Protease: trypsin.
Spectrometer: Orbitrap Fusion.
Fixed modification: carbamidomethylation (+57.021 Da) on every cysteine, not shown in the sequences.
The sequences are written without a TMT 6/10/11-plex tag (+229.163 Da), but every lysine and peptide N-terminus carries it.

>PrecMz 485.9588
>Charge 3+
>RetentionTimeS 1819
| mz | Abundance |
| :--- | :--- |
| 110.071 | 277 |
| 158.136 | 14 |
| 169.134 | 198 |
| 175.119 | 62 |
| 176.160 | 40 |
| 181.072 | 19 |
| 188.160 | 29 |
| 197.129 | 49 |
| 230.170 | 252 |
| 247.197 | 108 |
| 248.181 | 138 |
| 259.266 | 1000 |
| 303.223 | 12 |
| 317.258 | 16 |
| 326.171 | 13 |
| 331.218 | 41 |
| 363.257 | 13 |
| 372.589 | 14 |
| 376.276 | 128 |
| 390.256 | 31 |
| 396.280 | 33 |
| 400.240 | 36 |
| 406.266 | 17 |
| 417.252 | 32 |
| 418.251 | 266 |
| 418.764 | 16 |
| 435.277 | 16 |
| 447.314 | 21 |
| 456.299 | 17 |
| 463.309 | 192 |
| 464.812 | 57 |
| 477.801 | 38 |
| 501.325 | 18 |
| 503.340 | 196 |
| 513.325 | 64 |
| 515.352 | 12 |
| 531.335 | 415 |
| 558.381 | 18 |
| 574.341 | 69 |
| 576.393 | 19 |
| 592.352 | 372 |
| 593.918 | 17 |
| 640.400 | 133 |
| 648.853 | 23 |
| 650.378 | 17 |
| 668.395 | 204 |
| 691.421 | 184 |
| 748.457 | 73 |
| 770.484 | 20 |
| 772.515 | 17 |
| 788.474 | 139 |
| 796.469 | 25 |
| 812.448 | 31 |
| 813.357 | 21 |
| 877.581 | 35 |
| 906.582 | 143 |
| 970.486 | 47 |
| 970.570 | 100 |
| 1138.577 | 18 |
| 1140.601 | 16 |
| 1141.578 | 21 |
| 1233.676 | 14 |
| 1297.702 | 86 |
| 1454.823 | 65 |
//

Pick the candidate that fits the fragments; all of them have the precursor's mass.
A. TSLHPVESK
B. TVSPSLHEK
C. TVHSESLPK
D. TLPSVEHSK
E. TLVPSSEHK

Choice A, TSLHPVESK. Ion matches (b and y): 9 for A, 2 for B, 2 for C, 3 for D and 3 for E.

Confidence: almost certain
Peaks accounted for:
| m/z | ion |
|---|---|
| 376.276 | y1+ |
| 463.309 | y2+ |
| 592.352 | y3+ |
| 691.421 | y4+ |
| 788.474 | y5+ |
| 331.218 | b1+ |
| 418.251 | b2+ |
| 531.335 | b3+ |
| 668.395 | b4+ |
| 574.341 | y3-H2O+ |
| 400.240 | b2-H2O+ |
| 513.325 | b3-H2O+ |
| 650.378 | b4-H2O+ |
| 303.223 | a1+ |
| 390.256 | a2+ |
| 503.340 | a3+ |
| 640.400 | a4+ |
| 169.134 | internal PV-CO |
| 197.129 | internal PV |
| 326.171 | internal PVE |
| 110.071 | imm H |
| 230.170 | intact tag |